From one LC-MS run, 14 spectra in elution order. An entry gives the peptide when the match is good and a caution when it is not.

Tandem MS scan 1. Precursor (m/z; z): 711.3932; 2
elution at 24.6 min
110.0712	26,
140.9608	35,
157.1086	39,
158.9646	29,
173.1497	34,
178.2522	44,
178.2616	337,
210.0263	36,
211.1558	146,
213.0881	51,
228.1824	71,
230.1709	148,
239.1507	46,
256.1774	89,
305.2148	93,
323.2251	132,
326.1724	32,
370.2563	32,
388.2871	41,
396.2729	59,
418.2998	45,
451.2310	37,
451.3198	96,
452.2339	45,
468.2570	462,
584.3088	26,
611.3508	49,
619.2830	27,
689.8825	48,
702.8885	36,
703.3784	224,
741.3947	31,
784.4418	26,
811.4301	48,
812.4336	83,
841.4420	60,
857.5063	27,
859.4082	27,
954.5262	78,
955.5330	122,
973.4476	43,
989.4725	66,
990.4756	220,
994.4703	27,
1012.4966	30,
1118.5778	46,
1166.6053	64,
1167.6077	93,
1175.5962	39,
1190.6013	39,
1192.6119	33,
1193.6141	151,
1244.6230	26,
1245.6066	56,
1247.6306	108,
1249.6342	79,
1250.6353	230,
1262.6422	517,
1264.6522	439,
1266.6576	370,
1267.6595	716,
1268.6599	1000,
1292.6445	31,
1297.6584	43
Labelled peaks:
y1+ 451.32
y2+ 611.35
y4+ 841.44
y5+ 954.53
y7+ 1166.61
b2+ 256.18
b4+ 468.26
b7+ 811.43
b2-NH3+ 239.15
b4-NH3+ 451.23
a2+ 228.18
cleaved tag 305.21
Best hit: RVPDITEC[+57.0215]K[+304.2071]
Certainty: moderate, 75%
Next best: another sequence or form, very low, 25%
Precursor neutral mass: 1420.772 Da

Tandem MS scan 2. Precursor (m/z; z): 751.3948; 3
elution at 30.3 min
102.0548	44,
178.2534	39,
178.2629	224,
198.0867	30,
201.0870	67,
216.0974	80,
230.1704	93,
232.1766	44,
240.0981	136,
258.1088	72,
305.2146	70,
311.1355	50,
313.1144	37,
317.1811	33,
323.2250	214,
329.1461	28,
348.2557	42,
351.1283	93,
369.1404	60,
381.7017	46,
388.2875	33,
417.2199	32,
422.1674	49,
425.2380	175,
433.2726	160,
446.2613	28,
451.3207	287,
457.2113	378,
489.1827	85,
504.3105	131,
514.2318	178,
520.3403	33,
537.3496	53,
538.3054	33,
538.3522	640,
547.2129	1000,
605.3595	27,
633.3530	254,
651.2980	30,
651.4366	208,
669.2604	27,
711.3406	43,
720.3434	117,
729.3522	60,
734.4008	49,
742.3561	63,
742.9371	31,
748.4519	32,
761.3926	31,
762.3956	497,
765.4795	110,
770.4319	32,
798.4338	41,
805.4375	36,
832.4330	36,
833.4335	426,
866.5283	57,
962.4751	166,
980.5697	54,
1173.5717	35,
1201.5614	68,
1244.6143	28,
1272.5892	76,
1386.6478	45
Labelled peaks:
y1+ 451.32
y2+ 538.35
y3+ 651.44
y4+ 765.48
y5+ 866.53
y6+ 980.57
b1+ 433.27
b2+ 504.31
b3+ 633.35
b4+ 762.40
b5+ 833.43
b6+ 962.48
b8+ 1201.56
b10+ 1386.65
y2-H2O+ 520.34
y4-NH3+ 748.45
a3+ 605.36
a4+ 734.40
a5+ 805.44
a8+ 1173.57
internal-NT-H2O 198.09
internal-AE 201.09
internal-NT 216.10
internal-E[-18.0106]Q 240.10
internal-E[-18.0106]QA 311.14
internal-EE[-18.0106]Q-H2O 351.13
internal-EE[-18.0106]Q 369.14
imm. E 102.05
cleaved tag 305.21
Best hit: [+304.2071]-QAEEAEE[-18.0106]QANTNLSK[+304.2071]
Certainty: high, 85%
Next best: another sequence or form, very low, 15%
Cleavages seen: 13 of 14; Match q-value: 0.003; Precursor neutral mass: 2251.163 Da; Order not shown by the fragments: E7-Q8

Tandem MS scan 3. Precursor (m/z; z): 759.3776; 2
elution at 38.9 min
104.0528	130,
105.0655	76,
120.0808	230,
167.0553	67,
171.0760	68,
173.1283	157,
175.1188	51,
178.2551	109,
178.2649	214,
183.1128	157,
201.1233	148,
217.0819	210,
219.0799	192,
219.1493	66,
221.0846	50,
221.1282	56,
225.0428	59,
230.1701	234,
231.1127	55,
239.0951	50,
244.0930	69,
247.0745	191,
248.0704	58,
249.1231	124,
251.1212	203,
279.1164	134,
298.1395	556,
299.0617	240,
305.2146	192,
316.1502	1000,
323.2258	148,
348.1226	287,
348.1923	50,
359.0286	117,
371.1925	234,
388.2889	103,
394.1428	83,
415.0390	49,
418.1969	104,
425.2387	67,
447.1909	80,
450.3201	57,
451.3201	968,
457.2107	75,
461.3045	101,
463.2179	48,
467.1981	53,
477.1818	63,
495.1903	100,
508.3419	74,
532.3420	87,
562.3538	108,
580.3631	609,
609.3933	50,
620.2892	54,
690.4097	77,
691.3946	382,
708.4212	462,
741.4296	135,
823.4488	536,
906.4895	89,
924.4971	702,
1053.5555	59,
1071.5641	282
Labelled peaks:
y1+ 451.32
y2+ 580.36
y3+ 708.42
y4+ 823.45
y5+ 924.50
y6+ 1071.56
b2+ 201.12
b3+ 316.15
b4+ 447.19
y2-H2O+ 562.35
y3-H2O+ 690.41
y3-NH3+ 691.39
y5-H2O+ 906.49
y6-H2O+ 1053.56
b2-H2O+ 183.11
b3-H2O+ 298.14
a2+ 173.13
internal-TD 217.08
internal-DM-CO 219.08
internal-FT-CO 221.13
internal-FT-H2O 231.11
internal-DQ 244.09
internal-DM 247.07
internal-FT 249.12
internal-MF-CO 251.12
internal-MF 279.12
internal-TDM 348.12
internal-DMF 394.14
internal-TDMF 495.19
imm. M 104.05
imm. F 120.08
cleaved tag 305.21
Best hit: VTDMFTDQEK[+304.2071]
Certainty: very high, 99%
Cleavages seen: 8 of 9; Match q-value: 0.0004; Precursor neutral mass: 1516.741 Da; Order not shown by the fragments: V1-T2

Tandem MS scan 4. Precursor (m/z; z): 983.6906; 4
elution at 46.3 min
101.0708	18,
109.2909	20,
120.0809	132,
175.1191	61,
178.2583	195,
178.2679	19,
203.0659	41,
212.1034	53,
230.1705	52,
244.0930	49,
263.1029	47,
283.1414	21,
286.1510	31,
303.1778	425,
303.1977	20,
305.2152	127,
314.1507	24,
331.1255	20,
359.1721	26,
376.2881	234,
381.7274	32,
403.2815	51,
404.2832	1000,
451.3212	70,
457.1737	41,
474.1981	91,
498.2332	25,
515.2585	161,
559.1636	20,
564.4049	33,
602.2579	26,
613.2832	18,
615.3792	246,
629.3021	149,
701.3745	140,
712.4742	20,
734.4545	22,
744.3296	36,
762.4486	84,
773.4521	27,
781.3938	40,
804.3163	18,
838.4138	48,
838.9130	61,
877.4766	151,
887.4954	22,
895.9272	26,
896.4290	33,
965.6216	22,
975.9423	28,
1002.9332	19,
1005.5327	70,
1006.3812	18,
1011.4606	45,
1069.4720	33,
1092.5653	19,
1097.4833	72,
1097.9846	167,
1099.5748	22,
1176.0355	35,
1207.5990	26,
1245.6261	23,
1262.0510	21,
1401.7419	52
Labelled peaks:
y1+ 175.12
y2+ 303.18
y4+ 515.26
y5+ 629.30
y6+ 744.33
y9+ 1401.74
y9++ 701.37
y10++ 781.39
y11++ 838.41
y12++ 895.93
y13++ 975.94
y14++ 1011.46
y16++ 1097.48
b1+ 404.28
b3+ 615.38
b4+ 762.45
b5+ 877.48
b6+ 1005.53
b7+ 1092.57
b8+ 1207.60
y2-NH3+ 286.15
y4-NH3+ 498.23
a1+ 376.29
a4+ 734.45
internal-SD 203.07
internal-PN 212.10
internal-DQ 244.09
internal-FD 263.10
internal-DQS 331.13
internal-PNF 359.17
internal-PNFD 474.20
internal-PNFDQ 602.26
internal-PQK[+304.2071]D 773.45
internal-PQK[+304.2071]DN 887.50
imm. Q 101.07
imm. F 120.08
cleaved tag 305.22
y11++ isotope 838.91
y12++ isotope 896.43
y16++ isotope 1097.98
Best hit: [+304.2071]-VPNFDQSDSDGDGVGDAC[+57.0215]DNC[+57.0215]PQK[+304.2071]DNPDQR picked at isotope +1
Certainty: moderate, 70%
Next best: another sequence or form, very low, 30%
Precursor neutral mass: 3930.733 Da (M+1 peak)

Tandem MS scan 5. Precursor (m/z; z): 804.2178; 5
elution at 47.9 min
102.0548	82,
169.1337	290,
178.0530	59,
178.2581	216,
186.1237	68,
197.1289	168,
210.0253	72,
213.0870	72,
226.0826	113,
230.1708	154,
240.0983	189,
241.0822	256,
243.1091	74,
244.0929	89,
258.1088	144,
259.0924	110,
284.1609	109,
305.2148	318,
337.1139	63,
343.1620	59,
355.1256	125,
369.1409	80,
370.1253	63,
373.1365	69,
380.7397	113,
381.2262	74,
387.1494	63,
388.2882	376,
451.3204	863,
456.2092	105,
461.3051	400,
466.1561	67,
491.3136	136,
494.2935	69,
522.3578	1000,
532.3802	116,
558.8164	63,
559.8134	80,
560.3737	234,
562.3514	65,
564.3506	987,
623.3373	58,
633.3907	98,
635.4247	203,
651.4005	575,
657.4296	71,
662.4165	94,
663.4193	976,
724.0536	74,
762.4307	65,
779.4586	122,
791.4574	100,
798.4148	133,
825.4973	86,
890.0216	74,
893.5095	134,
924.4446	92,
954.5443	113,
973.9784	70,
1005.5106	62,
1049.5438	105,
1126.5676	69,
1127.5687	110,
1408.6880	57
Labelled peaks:
y1+ 451.32
y2+ 522.36
y3+ 651.40
y4+ 779.46
y5+ 893.51
y9+ 1408.69
b2+ 564.35
b3+ 663.42
b4++ 380.74
b8++ 559.81
b10++ 825.50
b11++ 890.02
b12++ 954.54
y3-H2O+ 633.39
y4-NH3+ 762.43
y4-H2O++ 381.23
a3+ 635.42
internal-VP-CO 169.13
internal-VP 197.13
internal-EN-H2O 226.08
internal-EQ-H2O 240.10
internal-EE-H2O 241.08
internal-NQ 243.11
internal-EN 244.09
internal-EQ 258.11
internal-EE 259.09
internal-PVS 284.16
internal-ENV 343.16
internal-EEN-H2O 355.13
internal-EQE-H2O 369.14
internal-EEN 373.14
internal-EQE 387.15
internal-PVSGD 456.21
internal-K[+304.2071]V 532.38
internal-K[+304.2071]E 562.35
imm. E 102.05
cleaved tag 305.21
Best hit: MK[+304.2071]VPVSGDVK[+304.2071]EETEEENVEQEENQEAK[+304.2071]
Certainty: very high, 99%
Cleavages seen: 13 of 26; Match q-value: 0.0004; Precursor neutral mass: 4016.053 Da; Order not shown by the fragments: M1-K2, V5-D8, V9-K10, T13-V18, E19-E22

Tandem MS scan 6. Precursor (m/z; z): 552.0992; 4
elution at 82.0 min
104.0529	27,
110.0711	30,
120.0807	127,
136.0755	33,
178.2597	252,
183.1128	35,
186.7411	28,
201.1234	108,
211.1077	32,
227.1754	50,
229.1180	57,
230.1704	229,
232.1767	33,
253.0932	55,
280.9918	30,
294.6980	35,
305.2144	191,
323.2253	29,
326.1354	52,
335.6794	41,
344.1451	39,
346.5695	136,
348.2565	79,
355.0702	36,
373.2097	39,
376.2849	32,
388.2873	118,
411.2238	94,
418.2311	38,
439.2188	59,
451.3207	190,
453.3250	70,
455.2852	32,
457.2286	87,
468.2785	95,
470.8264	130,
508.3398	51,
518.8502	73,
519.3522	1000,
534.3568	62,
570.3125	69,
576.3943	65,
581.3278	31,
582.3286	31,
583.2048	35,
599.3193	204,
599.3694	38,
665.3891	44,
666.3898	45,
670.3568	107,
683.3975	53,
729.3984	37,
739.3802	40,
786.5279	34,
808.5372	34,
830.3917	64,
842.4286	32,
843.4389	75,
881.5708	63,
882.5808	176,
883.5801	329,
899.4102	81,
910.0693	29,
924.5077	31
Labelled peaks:
y1+ 451.32
y3++ 470.83
y4++ 519.35
y4+++ 346.57
b2+ 229.12
b3+ 344.15
b4+ 457.23
b5+ 570.31
b6+ 683.40
b2-H2O+ 211.11
b3-H2O+ 326.14
b4-H2O+ 439.22
b6-H2O+ 665.39
b9-H2O+ 924.51
a2+ 201.12
internal-ISTA 373.21
internal-DILI 455.29
cleaved tag 305.21
Best hit: EVDILISTALIPGK[+304.2071]K[+304.2071]
Certainty: very high, 99%
Cleavages seen: 8 of 14; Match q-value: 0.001; Precursor neutral mass: 2204.368 Da; Order not shown by the fragments: E1-V2, S7-I11, G13-K14

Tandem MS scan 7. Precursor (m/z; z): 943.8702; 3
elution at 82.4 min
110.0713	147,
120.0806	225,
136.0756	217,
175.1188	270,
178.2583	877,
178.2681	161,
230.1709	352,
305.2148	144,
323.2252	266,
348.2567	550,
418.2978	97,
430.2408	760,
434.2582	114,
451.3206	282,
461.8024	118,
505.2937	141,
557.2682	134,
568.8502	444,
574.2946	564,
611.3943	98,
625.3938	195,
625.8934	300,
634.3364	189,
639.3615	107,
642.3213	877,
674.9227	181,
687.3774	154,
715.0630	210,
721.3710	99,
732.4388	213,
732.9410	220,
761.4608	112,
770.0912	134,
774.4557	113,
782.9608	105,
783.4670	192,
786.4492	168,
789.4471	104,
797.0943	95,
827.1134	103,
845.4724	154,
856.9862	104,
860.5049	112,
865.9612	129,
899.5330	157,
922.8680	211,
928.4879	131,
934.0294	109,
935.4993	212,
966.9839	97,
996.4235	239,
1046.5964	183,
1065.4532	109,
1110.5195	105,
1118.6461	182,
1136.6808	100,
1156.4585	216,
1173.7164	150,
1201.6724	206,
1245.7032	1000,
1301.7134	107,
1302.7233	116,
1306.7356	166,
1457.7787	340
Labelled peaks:
y1+ 175.12
y5+ 574.29
y6+ 687.38
y7+ 786.45
y8+ 899.53
y9+ 1046.60
b3++ 461.80
b5+ 1136.68
b5++ 568.85
b6++ 625.39
b7++ 674.92
b8++ 732.44
b9++ 782.96
y5-NH3+ 557.27
y12-CH4SO+ 1301.71
b9-NH3++ 774.46
imm. F 120.08
cleaved tag 305.21
b6++ isotope 625.89
b8++ isotope 732.94
b9++ isotope 783.47
y12-CH4SO+ isotope 1302.72
Best hit: [+304.2071]-K[+304.2071]GQVDLVDTM[+15.9949]AFLVIPNSTR picked at isotope +1
Certainty: very high, 99%
Cleavages seen: 12 of 19; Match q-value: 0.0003; Precursor neutral mass: 2828.589 Da (M+1 peak); Order not shown by the fragments: K1-Q3, V4-D5, M10-A11, P16-T19

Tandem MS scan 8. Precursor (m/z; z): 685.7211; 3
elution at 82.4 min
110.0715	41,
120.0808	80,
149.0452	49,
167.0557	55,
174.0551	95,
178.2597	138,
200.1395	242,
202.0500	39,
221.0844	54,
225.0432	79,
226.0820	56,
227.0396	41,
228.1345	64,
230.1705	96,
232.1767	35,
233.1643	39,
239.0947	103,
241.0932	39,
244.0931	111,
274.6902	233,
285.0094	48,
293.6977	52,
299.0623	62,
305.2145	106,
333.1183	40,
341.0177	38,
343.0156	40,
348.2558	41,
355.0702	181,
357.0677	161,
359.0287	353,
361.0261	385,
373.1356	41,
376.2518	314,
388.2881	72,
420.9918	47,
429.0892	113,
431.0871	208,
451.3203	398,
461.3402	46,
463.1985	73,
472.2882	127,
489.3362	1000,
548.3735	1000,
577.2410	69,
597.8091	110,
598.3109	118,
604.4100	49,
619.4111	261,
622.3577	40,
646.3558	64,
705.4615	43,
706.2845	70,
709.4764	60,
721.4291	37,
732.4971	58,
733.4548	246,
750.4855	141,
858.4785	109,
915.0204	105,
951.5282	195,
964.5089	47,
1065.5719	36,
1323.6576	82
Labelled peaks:
y1+ 451.32
y2+ 548.37
y2++ 274.69
y3+ 619.41
y4+ 732.50
b1+ 376.25
b2+ 489.34
b4+ 733.45
b5+ 951.53
b6+ 1065.57
b8+ 1323.66
a1+ 348.26
a2+ 461.34
a4+ 705.46
internal-NE-H2O 226.08
internal-NE 244.09
internal-W[+31.9898]N 333.12
internal-NEE 373.14
internal-PFW[+31.9898] 463.20
internal-PFW[+31.9898]N 577.24
internal-PFW[+31.9898]NE 706.28
imm. F 120.08
cleaved tag 305.21
Best hit: [+304.2071]-ALPFW[+31.9898]NEEIAPK[+304.2071]
Certainty: high, 90%
Cleavages seen: 9 of 11; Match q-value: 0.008; Precursor neutral mass: 2054.141 Da; Order not shown by the fragments: P3-F4

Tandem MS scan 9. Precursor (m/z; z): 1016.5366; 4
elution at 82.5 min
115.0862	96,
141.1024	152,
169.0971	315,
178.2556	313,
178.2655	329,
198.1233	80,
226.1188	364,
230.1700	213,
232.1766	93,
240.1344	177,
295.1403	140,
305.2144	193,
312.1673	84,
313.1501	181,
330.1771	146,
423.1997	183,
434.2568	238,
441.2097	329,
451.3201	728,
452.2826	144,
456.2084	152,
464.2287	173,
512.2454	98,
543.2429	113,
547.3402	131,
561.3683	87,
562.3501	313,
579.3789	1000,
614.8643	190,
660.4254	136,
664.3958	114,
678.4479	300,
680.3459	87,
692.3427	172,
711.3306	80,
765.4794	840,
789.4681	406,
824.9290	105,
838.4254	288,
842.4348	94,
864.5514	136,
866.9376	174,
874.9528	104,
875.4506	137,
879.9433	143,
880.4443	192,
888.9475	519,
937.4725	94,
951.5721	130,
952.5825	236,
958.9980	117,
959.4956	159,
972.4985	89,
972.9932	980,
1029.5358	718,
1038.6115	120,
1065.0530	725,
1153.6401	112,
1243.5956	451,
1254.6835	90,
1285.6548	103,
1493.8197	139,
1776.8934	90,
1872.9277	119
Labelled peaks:
y1+ 451.32
y2+ 579.38
y3+ 678.45
y4+ 765.48
y5+ 864.55
y6+ 951.57
y7+ 1038.61
y8+ 1153.64
y9+ 1254.68
y12+ 1493.82
b1+ 452.28
b4+ 842.43
b11++ 838.43
b12+ 1776.89
b12++ 888.95
b13++ 937.47
b14++ 972.99
b15++ 1029.54
b16++ 1065.05
y2-H2O+ 561.37
y2-NH3+ 562.35
y16-NH3++ 959.00
b12-H2O++ 879.94
internal-PA-CO 141.10
internal-PA 169.10
internal-PQ-CO 198.12
internal-PQ 226.12
internal-PAA 240.13
internal-PQS-H2O 295.14
internal-PQS 313.15
internal-PQSQ 441.21
internal-PAATD 456.21
internal-PAATDS 543.24
cleaved tag 305.21
b12-H2O++ isotope 880.44
y6+ isotope 952.58
y16-NH3++ isotope 959.50
Best hit: [+304.2071]-FFNEVFRDSTQTPAIAPQSQPAATDSSVSVQK[+304.2071] picked at isotope +1
Certainty: high, 90%
Cleavages seen: 18 of 31; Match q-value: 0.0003; Precursor neutral mass: 4062.117 Da (M+1 peak); Order not shown by the fragments: F2-E4, V5-Q11, P17-Q20, P21-A23

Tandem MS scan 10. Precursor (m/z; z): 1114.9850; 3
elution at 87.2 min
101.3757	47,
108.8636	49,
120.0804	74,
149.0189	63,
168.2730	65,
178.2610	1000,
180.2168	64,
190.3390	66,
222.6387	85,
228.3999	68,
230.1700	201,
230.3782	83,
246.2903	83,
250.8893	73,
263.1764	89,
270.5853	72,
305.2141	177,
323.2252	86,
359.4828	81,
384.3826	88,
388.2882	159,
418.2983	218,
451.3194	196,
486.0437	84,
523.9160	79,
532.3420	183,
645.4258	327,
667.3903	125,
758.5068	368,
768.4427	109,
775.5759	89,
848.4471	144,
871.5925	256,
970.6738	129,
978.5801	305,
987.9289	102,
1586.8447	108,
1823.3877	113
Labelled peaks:
y1+ 451.32
y3+ 667.39
y4+ 768.44
y6+ 978.58
b1+ 418.30
b2+ 532.34
b3+ 645.43
b4+ 758.51
b5+ 871.59
cleaved tag 305.21
Best hit: [+304.2071]-LNIIIVSEGAIDM[+15.9949]QNK[+304.2071]PITSEK[+304.2071] picked at isotope +1
Certainty: high, 85%
Next best: another sequence or form, very low, 15%
Cleavages seen: 9 of 21; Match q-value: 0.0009; Precursor neutral mass: 3341.933 Da (M+1 peak); Order not shown by the fragments: V6-K16, P17-I18, S20-E21

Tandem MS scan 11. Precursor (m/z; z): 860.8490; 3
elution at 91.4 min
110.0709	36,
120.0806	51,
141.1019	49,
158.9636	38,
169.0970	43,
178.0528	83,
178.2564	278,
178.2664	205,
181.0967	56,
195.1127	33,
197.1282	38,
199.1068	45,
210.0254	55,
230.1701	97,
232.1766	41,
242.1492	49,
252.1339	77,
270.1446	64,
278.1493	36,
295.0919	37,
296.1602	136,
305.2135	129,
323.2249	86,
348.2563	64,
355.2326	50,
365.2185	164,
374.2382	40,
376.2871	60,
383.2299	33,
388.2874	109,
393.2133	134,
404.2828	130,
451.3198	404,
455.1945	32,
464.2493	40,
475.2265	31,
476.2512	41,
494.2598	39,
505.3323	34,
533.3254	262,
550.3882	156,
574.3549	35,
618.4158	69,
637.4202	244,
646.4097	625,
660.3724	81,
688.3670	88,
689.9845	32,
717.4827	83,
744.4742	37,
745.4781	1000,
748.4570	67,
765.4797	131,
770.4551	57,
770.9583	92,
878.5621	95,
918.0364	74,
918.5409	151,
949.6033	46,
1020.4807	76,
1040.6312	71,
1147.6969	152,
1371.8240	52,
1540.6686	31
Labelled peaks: -
Best hit: no peptide assigned
Precursor neutral mass: 2579.525 Da

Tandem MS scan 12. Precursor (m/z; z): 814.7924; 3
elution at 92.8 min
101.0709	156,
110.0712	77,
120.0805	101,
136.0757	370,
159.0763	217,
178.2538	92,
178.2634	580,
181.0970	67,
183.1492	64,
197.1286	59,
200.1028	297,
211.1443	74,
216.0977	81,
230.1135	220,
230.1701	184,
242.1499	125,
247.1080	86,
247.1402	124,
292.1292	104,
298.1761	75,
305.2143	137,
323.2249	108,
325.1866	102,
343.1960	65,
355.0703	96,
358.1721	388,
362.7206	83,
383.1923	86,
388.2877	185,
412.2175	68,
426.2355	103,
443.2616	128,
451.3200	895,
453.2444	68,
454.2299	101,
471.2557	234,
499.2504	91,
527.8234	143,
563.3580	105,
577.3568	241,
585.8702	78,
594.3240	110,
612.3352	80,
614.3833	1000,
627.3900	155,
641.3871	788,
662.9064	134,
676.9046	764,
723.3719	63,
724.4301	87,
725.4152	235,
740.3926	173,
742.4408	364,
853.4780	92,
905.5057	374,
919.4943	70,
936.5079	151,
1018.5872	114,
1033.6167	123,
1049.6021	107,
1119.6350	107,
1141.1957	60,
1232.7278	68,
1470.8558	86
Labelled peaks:
y1+ 451.32
y2+ 614.38
y3+ 742.44
y4+ 905.51
y5+ 1018.59
y6+ 1119.64
y7+ 1232.73
b2+ 159.08
b3+ 230.11
b4+ 358.17
b5+ 471.26
y3-H2O+ 724.43
y3-NH3+ 725.42
b5-H2O+ 453.24
b5-NH3+ 454.23
a5+ 443.26
internal-PLS 298.18
internal-QLT-H2O 325.19
internal-QLT 343.20
internal-PLSN 412.22
internal-PLSNS 499.25
internal-PLSNSL 612.34
imm. Q 101.07
imm. Y 136.08
cleaved tag 305.21
Best hit: SAAQLPLSNSLQLTLYQYK[+304.2071]
Certainty: very high, 99%
Cleavages seen: 11 of 18; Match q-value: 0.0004; Precursor neutral mass: 2441.355 Da; Order not shown by the fragments: S1-A2, P6-Q12

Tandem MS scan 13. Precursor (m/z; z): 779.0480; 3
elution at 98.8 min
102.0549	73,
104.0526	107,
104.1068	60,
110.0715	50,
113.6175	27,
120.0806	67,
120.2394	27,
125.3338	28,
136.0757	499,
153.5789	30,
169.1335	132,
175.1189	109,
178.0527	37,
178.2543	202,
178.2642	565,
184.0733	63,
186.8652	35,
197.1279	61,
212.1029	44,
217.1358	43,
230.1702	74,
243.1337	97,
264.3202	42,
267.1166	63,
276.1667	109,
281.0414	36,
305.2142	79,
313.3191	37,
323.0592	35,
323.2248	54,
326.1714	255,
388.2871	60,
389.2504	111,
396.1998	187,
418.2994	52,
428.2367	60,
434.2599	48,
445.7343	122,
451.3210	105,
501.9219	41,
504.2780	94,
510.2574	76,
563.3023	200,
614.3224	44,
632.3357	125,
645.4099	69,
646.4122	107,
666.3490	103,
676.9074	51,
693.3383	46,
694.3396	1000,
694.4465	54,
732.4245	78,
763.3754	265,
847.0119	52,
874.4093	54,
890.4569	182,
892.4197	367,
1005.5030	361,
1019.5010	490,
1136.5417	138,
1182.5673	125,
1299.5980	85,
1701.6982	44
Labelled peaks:
y1+ 175.12
y2+ 276.17
y3+ 389.25
y4+ 504.28
y5+ 632.34
y6+ 763.38
y7+ 892.42
y8+ 1005.50
b1+ 434.26
b2+ 563.30
b3+ 694.34
b5+ 890.46
b6+ 1019.50
b7+ 1182.57
y5-H2O+ 614.32
y7-H2O+ 874.41
a3+ 666.35
internal-PV-CO 169.13
internal-PV 197.13
internal-LE 243.13
internal-PVE 326.17
imm. E 102.05
imm. M 104.05
imm. Y 136.08
cleaved tag 305.21
Best hit: [+304.2071]-EEMPVEYM[+15.9949]LEMQDITR picked at isotope +1
Certainty: high, 90%
Cleavages seen: 14 of 15; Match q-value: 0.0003; Precursor neutral mass: 2334.122 Da (M+1 peak); Order not shown by the fragments: P4-V5

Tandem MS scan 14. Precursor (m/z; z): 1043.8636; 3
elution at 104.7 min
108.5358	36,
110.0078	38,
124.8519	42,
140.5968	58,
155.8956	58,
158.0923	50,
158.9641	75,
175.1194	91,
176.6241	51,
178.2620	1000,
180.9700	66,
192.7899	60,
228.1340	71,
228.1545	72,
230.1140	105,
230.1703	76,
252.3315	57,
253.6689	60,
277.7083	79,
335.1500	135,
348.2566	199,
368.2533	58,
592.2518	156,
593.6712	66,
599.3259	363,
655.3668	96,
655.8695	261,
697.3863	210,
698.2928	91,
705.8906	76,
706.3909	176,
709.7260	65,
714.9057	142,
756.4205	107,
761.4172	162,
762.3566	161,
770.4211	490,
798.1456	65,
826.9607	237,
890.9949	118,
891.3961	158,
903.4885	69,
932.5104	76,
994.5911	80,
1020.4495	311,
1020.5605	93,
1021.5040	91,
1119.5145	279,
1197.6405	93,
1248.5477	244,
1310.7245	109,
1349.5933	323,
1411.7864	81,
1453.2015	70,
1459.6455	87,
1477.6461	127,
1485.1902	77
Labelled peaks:
y1+ 175.12
y2+ 335.15
y4+ 592.25
y6+ 762.36
y7+ 891.40
y8+ 1020.45
y9+ 1119.51
y10+ 1248.55
y11+ 1349.59
y12+ 1477.65
b5+ 1197.64
b5++ 599.33
b6+ 1310.72
b6++ 655.87
b7+ 1411.79
b7++ 706.39
b8++ 770.42
b9++ 826.96
b10++ 890.99
y1-NH3+ 158.09
y12-H2O+ 1459.65
b7-H2O++ 697.39
b8-H2O++ 761.42
b11-H2O++ 932.51
internal-VQ 228.13
internal-TQ 230.11
Best hit: [+304.2071]-K[+304.2071]M[+15.9949]ESD[-18.0106]LTQLQTEVEEAVQEC[+57.0215]R
Certainty: low, 40%
Next best: [+304.2071]-K[+304.2071]M[+15.9949]ES[-18.0106]DLTQLQTEVEEAVQEC[+57.0215]R, very low, 25%; [+304.2071]-K[+304.2071]M[+15.9949]E[-18.0106]SDLTQLQTEVEEAVQEC[+57.0215]R, very low, 25%
Precursor neutral mass: 3128.569 Da

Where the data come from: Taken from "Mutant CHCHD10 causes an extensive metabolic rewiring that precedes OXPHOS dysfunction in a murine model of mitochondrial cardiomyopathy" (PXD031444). Sampled organism(s): Mus musculus. Experimental condition: material: heart. Protease used: trypsin. Spectra from Orbitrap Fusion Lumos, fragmentation method HCD.